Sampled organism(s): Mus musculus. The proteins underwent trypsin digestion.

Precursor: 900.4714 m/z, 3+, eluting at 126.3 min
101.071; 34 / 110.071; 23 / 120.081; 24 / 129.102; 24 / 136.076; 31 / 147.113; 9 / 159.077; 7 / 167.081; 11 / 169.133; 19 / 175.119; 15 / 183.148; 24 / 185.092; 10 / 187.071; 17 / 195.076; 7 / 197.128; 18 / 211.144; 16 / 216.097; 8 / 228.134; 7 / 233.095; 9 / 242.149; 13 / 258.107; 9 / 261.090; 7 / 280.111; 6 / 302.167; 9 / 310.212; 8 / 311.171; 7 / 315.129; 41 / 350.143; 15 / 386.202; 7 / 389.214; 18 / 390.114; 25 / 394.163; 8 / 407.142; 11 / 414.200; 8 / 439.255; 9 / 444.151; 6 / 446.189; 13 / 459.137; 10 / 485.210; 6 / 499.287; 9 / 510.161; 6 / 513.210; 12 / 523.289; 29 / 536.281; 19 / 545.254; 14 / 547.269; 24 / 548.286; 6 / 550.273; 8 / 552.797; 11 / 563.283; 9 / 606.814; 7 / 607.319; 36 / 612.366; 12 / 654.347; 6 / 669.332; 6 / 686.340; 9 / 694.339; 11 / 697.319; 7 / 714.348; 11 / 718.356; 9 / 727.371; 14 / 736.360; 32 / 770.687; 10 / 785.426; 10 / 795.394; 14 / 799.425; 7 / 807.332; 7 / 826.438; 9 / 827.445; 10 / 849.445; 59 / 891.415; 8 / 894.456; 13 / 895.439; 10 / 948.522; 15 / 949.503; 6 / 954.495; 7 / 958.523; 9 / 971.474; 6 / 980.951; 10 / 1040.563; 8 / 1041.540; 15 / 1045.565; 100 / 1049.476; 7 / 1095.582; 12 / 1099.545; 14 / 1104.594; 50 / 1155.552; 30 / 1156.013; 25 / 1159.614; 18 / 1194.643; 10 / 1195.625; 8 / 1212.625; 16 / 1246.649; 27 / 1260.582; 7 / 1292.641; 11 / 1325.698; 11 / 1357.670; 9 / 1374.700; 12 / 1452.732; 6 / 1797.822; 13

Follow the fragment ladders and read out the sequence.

The 3+ precursor ion, m/z 900.4714, has neutral mass 2698.392 Da.

With water plus a proton (19.018) as the starting point, the y ladder from the C-terminus reads:
y1 147.113: +128.095 = K
y ion 389.214: +242.101 = perhaps N + Q (order unknown)
y ion 536.281: +147.067 = F
y ion 607.319: +71.038 = A
y ion 736.360: +129.041 = E
y ion 849.445: +113.085 = L/I
y ion 948.522: +99.077 = V
y ion 1045.565: +97.043 = P
y ion 1159.614: +114.049 = N
y ion 1246.649: +87.035 = S
y ion 1374.700: +128.051 = Q
MH+ minus the last y ion: 1324.70 = residues left unassigned

We read the b series from the N-terminus, starting from a proton (1.007):
b ion 187.071: +186.064 = perhaps W, or A + D, or E + G (order unknown)
b ion 315.129: +128.058 = Q
b ion 414.200: +99.071 = V
b ion 714.348: +300.148 = residues left unassigned
b ion 971.474: +257.126 = perhaps A + W, or E + K (order unknown)
b ion 1099.545: +128.071 = Q
b ion 1212.625: +113.080 = L/I
b ion 1325.698: +113.073 = L/I

These steps get as far as [186.064]QV[300.148][257.126]QLLQSNPVLEAF[242.101]K, leaving the gaps open. Any L could be I.

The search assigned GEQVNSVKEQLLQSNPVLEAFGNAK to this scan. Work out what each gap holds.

186.064: GE, 186.064 by calculation
300.148: NSV, 300.143 by calculation
257.126: KE, 257.138 by calculation
242.101: GNA, 242.102 by calculation
Peptide mass: 2698.393 Da (calculated).

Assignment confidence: almost certain
Annotation: y10 (1045.565); y8 (849.445); b3 (315.129); y6 (607.319); immonium Q (101.071); y7 (736.360); y10^2+ (523.289); y12 (1246.649); y1-H2O (129.102); immonium F (120.081); y5 (536.281); y4 (389.214); y11 (1159.614); b2 (187.071); b11 (1212.625); y9 (948.522); b10 (1099.545); precursor-H2O^3+ (894.456); y13 (1374.700); b12 (1325.698); b7 (714.348); internal KEQL (499.287); internal PVLE (439.255); y13-NH3 (1357.670); y1 (147.113); y7-H2O (718.356); internal PVL (310.212); b10^2+ (550.273); b4 (414.200); a2 (159.077); b7-NH3 (697.319); b11^2+ (606.814); internal NPV (311.171); a4 (386.202); b9 (971.474); b12-H2O^2+ (654.347)